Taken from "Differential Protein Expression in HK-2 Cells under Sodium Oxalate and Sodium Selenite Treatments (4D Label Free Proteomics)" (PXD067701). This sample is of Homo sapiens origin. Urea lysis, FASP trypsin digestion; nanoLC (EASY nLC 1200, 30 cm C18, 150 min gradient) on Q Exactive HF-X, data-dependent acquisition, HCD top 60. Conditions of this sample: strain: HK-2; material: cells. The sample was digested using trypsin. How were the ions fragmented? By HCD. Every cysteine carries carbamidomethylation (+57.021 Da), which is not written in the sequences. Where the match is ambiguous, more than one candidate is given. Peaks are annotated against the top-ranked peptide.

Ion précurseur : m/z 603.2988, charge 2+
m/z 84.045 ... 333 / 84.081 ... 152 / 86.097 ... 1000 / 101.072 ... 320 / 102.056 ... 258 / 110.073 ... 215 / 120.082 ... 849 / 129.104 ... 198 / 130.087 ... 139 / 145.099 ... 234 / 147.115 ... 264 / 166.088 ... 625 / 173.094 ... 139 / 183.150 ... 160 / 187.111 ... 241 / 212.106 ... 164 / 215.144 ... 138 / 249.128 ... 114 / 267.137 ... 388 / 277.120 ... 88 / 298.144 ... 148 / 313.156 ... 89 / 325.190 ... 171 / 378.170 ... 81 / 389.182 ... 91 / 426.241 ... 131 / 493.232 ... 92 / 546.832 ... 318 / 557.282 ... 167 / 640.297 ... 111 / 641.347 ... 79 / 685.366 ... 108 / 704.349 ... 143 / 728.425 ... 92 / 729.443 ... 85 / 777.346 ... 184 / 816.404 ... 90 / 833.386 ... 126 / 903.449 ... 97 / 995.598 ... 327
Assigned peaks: y1 at 147.12 | y3 at 493.23 | y4 at 640.30 | y5 at 777.35 | y5++ at 389.18 | y1-H2O at 129.10 | y1-NH3 at 130.09 | b3-H2O at 298.14 | Imm-K-NH3 at 84.08 | Imm-L/I at 86.10 | Imm-H at 110.07 | Imm-F at 120.08
Candidate: DSLIHFCWK - 0.70 or something else - 0.30
Precursor neutral mass: 1204.583 Da